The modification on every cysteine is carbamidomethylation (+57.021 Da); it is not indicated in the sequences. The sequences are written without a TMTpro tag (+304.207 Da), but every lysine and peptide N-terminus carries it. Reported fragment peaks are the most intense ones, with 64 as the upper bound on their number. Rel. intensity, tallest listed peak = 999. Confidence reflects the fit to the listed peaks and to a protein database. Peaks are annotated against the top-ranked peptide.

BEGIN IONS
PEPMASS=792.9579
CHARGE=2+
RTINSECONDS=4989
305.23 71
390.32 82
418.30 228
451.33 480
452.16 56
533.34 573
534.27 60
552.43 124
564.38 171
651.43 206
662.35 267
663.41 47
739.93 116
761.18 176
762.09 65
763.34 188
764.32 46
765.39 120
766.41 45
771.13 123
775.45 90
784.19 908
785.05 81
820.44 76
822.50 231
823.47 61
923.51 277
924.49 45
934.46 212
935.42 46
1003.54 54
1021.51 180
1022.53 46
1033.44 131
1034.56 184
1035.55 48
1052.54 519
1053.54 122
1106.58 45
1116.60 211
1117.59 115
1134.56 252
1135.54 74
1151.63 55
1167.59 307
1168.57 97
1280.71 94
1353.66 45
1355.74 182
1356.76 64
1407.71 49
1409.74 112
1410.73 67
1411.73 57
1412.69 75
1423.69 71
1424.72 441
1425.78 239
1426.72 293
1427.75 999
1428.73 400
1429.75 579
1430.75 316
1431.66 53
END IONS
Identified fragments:
451.33 y1 +K
564.38 y2 +L
651.43 y3 +S
765.39 y4 +N
822.50 y5 +G
923.51 y6 +T
1052.54 y7 +E
1167.59 y8 +D
418.30 b1 +L
533.34 b2 +D
662.35 b3 +E
763.34 b4 +T
820.44 b5 +G
934.46 b6 +N
1021.51 b7 +S
1134.56 b8 +L
1034.56 y7-H2O
1003.54 b7-H2O
1116.60 b8-H2O
390.32 a1
1106.58 a8
784.19 parent-H2O^2
452.16 y1 M+1
534.27 b2 M+1
663.41 b3 M+1
764.32 b4 M+1
766.41 y4 M+1
823.47 y5 M+1
924.49 y6 M+1
935.42 b6 M+1
1022.53 b7 M+1
1053.54 y7 M+1
1135.54 b8 M+1
1168.57 y8 M+1
Candidate: LDETGNSLK, 0.99
Modified residues: only the fixed ones
Molecular formula: C56[13C]14H119N13[15N]4O23
Theoretical neutral mass: 1583.9016 Da
Precursor error: -0.2 ppm
Matched intensity: 55%
Taxon: Homo sapiens
Precursor neutral mass: 1583.901 Da

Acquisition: This sample is of Homo sapiens origin. Sample details: strain: HEK293; material: streptavidin pulldown of cell lysate; extract: biotinylated proteins (BASU proximity labelling, streptavidin enrichment); mixed conditions: ZIKV sfRNA-BoxB or control RNA motif, Zika virus or mock infection. The peptides result from digestion with trypsin. Instrument: Q Exactive HF (fragmentation by CID). Expect fragment mass errors of up to 0.5 m/z.